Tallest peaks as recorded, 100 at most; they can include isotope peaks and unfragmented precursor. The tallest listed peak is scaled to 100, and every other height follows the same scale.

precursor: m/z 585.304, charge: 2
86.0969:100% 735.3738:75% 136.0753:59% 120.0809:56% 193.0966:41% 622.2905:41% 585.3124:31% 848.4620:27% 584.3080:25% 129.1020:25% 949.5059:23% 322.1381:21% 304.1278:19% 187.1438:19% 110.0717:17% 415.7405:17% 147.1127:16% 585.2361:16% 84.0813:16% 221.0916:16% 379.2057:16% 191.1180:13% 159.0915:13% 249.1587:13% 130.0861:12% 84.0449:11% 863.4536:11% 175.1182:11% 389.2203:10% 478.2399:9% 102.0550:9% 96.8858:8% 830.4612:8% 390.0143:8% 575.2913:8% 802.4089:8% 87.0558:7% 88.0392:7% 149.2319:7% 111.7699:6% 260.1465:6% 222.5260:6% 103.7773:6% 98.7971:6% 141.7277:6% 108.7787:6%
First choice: GYTLINEGFR, 0.99
Modified residues: none
Molecular formula: C53H80N14O16
Calculated mass: 1168.5877 Da
Matched intensity: 60%
Bond coverage: 6 of 9
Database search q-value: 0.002
Protein: non-reducing end alpha-L-arabinofuranosidase (Fjoh_3113, A5FF88)
Location: 119-128
Organism: Flavobacterium johnsoniae
Residues whose order the peaks leave open: G1-Y2, N6-E7, G8-F9
Peak annotations:
mz,ion
84.0449,imm E-H2O
86.0969,imm L/I
87.0558,imm N
102.0550,imm E
120.0809,imm F
136.0753,imm Y
175.1182,y1
193.0966,a2
221.0916,b2
304.1278,b3-H2O
322.1381,b3
379.2057,y3
622.2905,y5
735.3738,y6
848.4620,y7
949.5059,y8

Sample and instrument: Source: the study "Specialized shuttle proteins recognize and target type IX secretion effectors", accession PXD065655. The sample is from Flavobacterium johnsoniae. The protein sample was treated with trypsin for digestion. The data come from Q Exactive Plus. Fragment peaks have been charge-reduced to 1+ wherever their charge could be determined.